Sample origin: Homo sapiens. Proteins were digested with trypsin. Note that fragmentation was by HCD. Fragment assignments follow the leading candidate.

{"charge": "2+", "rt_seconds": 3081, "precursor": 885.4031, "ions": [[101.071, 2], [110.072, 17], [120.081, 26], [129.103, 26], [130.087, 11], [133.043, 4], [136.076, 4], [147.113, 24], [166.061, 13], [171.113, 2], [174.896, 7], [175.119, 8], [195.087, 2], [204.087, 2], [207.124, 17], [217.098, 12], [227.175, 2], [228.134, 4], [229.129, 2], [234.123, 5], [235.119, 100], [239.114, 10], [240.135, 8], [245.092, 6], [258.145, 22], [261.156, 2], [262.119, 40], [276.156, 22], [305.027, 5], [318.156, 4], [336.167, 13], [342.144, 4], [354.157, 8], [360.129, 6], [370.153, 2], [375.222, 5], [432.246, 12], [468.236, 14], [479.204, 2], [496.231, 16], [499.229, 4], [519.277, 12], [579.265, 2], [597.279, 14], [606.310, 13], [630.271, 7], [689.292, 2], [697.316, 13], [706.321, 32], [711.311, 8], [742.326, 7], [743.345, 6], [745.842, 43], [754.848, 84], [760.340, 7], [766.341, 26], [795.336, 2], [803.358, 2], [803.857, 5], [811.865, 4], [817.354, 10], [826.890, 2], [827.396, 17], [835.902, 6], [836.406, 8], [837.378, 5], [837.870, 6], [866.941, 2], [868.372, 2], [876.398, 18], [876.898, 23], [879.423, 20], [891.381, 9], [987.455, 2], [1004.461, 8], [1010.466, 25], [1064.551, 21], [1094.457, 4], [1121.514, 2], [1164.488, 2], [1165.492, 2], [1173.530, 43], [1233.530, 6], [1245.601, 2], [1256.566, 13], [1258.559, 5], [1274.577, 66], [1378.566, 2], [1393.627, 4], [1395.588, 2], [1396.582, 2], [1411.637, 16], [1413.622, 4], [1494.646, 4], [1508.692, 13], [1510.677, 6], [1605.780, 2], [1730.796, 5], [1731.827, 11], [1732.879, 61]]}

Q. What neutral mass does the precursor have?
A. The calculation (m/z − 1.00728) × 2 returns 1768.792 Da.

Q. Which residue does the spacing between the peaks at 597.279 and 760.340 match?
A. The difference is 163.061, which corresponds to tyrosine (Y), residue mass 163.063.

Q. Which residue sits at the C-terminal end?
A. Lysine (K)

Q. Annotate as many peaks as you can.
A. y1 +K = 147.113, y2 +E = 276.156, y3 +V = 375.222, y4 +G = 432.246, y5 +S = 519.277, y6 +S = 606.310, y7 +C(cam) = 766.341, y8 +I = 879.423, y9 +M = 1010.466, y10 +Y = 1173.530, y11 +T = 1274.577, y12 +H = 1411.637, y12++ = 706.321, y13 +P = 1508.692, y13++ = 754.848, y14++ +N = 811.865, b2 +FN = 262.119, b4 +PH = 496.231, b5 +T = 597.279, b6 +Y = 760.340, b7 +M = 891.381, b8 +I = 1004.461, b9 +C(cam) = 1164.488, b12 +SSG = 1395.588, b13 +V = 1494.646, y1-H2O = 129.103, y1-NH3 = 130.087, y2-H2O = 258.145, y11-H2O = 1256.566, y12-H2O = 1393.627, y12-H2O++ = 697.316, y13-H2O++ = 745.842, b2-NH3 = 245.092, b3-NH3 = 342.144, b4-NH3 = 479.204, b5-H2O = 579.265, b6-H2O = 742.326, b10-H2O = 1233.530, b12-NH3 = 1378.566, b12-H2O++ = 689.292, a2 = 234.123, a4 = 468.236, precursor-H2O++ = 876.398, precursor-NH3++ = 876.898, int PH-CO = 207.124, int PH = 235.119, int HT = 239.114, int PHT-H2O = 318.156, int PHT = 336.167, int PHTY = 499.229, int PHTYM = 630.271, Imm-H = 110.072, Imm-F = 120.081, Imm-C(cam) = 133.043, Imm-Y = 136.076, b9 isotope = 1165.492, b12 isotope = 1396.582

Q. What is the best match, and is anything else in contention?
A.
- FNPHTYMIC(cam)SSGVEK - 0.99

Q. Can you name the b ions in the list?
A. b2, b4, b5, b6, b7, b8, b9, b12 and b13.